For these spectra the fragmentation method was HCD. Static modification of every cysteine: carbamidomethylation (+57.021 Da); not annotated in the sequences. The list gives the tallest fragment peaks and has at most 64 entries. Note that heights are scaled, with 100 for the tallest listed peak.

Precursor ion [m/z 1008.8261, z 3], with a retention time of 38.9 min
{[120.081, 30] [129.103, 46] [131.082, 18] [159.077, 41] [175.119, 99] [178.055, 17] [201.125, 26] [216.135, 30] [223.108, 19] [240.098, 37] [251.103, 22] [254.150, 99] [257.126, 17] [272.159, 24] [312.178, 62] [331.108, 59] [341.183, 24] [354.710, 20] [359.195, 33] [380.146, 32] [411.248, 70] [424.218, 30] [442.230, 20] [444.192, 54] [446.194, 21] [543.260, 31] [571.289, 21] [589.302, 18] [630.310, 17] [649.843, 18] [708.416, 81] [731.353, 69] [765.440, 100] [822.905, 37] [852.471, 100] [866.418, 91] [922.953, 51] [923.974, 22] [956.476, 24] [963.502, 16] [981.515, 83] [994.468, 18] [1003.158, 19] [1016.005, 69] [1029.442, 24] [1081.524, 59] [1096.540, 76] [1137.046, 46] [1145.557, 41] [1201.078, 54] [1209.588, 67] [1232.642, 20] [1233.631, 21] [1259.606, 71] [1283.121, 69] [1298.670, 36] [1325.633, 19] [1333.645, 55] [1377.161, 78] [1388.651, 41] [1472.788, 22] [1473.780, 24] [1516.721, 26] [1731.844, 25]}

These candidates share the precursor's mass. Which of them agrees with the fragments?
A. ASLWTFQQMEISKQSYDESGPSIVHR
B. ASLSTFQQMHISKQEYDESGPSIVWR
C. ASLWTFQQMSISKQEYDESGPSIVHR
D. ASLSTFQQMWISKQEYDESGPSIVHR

Final answer: D, ASLSTFQQMWISKQEYDESGPSIVHR. Number of matched b and y ions: 14 for A, 12 for B, 20 for C and 28 for D.

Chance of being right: 99%
What each peak is: 120.081: immonium F, 131.082: a(2), 159.077: b(2), 175.119: y(1), 201.125: internal SL, 216.135: internal SK, 254.150: b(3)-H2O, 257.126: internal QQ, 272.159: b(3), 312.178: y(2), 341.183: b(4)-H2O, 354.710: y(6)++, 359.195: b(4), 411.248: y(3), 442.230: b(5)-H2O, 589.302: b(6)-H2O, 630.310: y(11)++, 708.416: y(6), 765.440: y(7), 822.905: y(14)++, 852.471: y(8), 866.418: y(15)++, 922.953: y(16)++, 963.502: y(9)-H2O, 981.515: y(9), 994.468: b(9), 1003.158: precursor-NH3+++, 1016.005: y(17)++, 1081.524: y(18)++, 1096.540: y(10), 1137.046: y(19)-NH3++, 1145.557: y(19)++, 1201.078: y(20)-NH3++, 1209.588: y(20)++, 1259.606: y(11), 1283.121: y(21)++, 1333.645: y(22)++, 1377.161: y(23)++, 1388.651: y(12), 1516.721: y(13), 1731.844: y(15)